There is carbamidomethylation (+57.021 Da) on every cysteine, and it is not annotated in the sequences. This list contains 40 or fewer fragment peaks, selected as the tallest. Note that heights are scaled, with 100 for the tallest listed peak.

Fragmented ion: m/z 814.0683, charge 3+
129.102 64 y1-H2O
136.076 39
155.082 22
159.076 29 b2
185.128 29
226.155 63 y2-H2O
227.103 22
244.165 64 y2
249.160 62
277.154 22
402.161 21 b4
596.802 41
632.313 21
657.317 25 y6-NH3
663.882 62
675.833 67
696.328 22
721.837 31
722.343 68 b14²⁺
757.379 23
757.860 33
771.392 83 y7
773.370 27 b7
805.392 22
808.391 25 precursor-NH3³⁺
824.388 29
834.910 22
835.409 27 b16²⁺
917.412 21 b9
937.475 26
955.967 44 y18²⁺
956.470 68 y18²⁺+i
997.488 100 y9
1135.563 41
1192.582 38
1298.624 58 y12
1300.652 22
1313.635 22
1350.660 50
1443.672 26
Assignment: TGENKGWSGPKPGFPEPTNNTPK
Assignment confidence: 90%
Mods: none
Theoretical neutral mass: 2439.1819 Da
Mass error: +0.5 ppm
Matched intensity: 50%
Protein: Double-stranded RNA-binding protein Staufen homolog 2 (STAU2, Q9NUL3)
Location: 388-410
Observed mass: 2439.183 Da
Probable second peptide in the scan: YLSAGPTLQYDKDR (2+, m/z 813.91): 277.15 (b2), 696.33 (y5), 824.39 (y6), 937.48 (y7), 1350.66 (y12)

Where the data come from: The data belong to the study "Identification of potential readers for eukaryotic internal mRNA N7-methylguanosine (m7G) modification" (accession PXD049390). Sample organism: Homo sapiens. Experimental condition: strain: HepG2; material: cell lysate; extract: biotinylated RNA probe streptavidin pull-down; fraction: gel band 05. The digest was prepared with trypsin. MS used: Orbitrap Fusion Lumos.